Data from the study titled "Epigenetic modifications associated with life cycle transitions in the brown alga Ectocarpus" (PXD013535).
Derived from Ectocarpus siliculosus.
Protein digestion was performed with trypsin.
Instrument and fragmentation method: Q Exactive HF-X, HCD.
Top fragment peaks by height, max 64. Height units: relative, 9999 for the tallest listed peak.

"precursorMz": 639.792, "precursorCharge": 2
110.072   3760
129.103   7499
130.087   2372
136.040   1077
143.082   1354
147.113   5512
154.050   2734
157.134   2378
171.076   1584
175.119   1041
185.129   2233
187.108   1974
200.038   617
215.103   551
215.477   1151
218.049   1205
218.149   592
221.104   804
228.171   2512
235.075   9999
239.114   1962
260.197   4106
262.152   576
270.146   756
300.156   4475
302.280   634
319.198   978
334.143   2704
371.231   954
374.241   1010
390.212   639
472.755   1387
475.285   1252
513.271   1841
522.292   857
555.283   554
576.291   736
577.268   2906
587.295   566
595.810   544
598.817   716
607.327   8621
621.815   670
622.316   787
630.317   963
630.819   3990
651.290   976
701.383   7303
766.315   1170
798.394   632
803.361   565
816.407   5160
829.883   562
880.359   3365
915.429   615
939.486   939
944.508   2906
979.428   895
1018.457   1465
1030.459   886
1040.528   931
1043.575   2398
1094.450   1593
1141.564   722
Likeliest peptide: LADVNDNM[Oxidation]QSR (confidence 99%)
PTMs: oxidation on M8 | Theoretical neutral mass: 1277.5670 Da | Explained intensity: 18% | Source protein: L-type lectin-like domain-containing protein (Esi_0000_0111, D8LAZ3) | Species: Ectocarpus siliculosus
Ion assignments:
m/z 175.119: y1
m/z 262.152: y2
m/z 390.212: y3
m/z 651.290: y5
m/z 766.315: y6
m/z 880.359: y7
m/z 979.428: y8
m/z 1094.450: y9
m/z 185.129: b2
m/z 300.156: b3
m/z 513.271: b5
m/z 587.295: y5-CH4SO
m/z 915.429: y8-CH4SO
m/z 1030.459: y9-CH4SO
m/z 157.134: a2
Looks chimeric with: SM[Oxidation]VKNPETNLK/2 at m/z 638.83, with y1 147.113, b2 235.075, y2 260.197, b3 334.143, y3 374.241, y4 475.285, y6 701.383